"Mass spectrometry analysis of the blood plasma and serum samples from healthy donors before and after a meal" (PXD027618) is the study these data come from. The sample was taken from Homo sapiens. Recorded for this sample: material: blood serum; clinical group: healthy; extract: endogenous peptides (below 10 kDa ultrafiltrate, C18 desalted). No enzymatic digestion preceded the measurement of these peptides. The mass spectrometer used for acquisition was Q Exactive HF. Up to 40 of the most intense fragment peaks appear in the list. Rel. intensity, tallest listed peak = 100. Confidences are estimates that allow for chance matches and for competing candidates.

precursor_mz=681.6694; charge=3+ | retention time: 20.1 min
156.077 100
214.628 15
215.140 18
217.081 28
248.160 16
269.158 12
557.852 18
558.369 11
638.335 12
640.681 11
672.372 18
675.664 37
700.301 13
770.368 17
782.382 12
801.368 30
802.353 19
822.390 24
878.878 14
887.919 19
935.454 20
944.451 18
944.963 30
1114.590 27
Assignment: ELANARDESKKTANDMIH - 0.90
Elemental formula: C83H139N27O31S | Cleavages seen: 7 of 17 | Protein: Moesin (MSN, P26038) | Observed mass: 2041.986 Da | Order not fixed by the main ion series: E1-D7, E8-K10, A13-D15
Ion assignments:
156.077 100 y1
214.628 15 unassigned
215.140 18 a2
217.081 28 internal ES
248.160 16 unassigned
269.158 12 y2
557.852 18 unassigned
558.369 11 unassigned
638.335 12 b6-NH3
640.681 11 unassigned
672.372 18 b12++
675.664 37 parent-H2O+++
700.301 13 y6
770.368 17 b7
782.382 12 unassigned
801.368 30 y7
802.353 19 unassigned
822.390 24 b15++
878.878 14 b16-H2O++
887.919 19 b16++
935.454 20 b17-H2O++
944.451 18 b17++
944.963 30 b17++ isotope
1114.590 27 b10